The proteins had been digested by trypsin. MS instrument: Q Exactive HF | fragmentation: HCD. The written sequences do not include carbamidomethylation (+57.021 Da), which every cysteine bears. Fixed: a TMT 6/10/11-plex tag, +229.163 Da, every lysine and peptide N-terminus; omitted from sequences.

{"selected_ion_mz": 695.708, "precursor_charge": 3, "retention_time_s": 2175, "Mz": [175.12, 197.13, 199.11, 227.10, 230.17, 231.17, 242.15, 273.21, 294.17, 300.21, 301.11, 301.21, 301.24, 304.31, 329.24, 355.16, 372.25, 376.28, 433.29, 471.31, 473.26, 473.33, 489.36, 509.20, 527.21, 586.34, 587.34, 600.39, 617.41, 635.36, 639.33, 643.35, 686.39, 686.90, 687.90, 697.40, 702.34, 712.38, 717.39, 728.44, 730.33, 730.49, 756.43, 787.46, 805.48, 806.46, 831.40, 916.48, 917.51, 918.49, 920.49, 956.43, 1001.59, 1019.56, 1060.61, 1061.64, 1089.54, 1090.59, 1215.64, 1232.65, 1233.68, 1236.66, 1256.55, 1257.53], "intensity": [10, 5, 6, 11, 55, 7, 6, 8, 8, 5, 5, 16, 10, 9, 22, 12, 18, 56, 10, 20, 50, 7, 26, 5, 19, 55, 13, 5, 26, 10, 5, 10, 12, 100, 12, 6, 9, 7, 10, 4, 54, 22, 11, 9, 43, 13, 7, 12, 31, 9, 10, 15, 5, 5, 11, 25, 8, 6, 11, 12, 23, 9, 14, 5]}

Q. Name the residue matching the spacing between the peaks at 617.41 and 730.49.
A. The gap equals 113.08 and corresponds to leucine or isoleucine (L/I), which has a residue mass of 113.08.

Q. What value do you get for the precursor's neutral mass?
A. The m/z less the proton mass (1.00728), all multiplied by 3, is 2084.102 Da.

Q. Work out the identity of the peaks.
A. 376.28 [y1 +K], 489.36 [y2 +I], 617.41 [y3 +Q], 730.49 [y4 +I], 473.26 [b2 +EN], 730.33 [b4 +PC], 956.43 [b6 +PE], 1256.55 [b9 +QGD], 600.39 [y3-NH3], 702.34 [a4], 301.11 [internal QGD], 355.16 [internal PEQ], 527.21 [internal PEQGD], 230.17 [whole tag]

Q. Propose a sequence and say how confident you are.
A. ENPCPEQGDVIQIK
Assignment confidence: 0.99
Other candidates: nothing close

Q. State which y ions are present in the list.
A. y1, y2, y3 and y4.

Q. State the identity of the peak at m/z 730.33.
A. At m/z 730.33 the ion is b4, which denotes the first 4 residues (ENPC), charge 1+.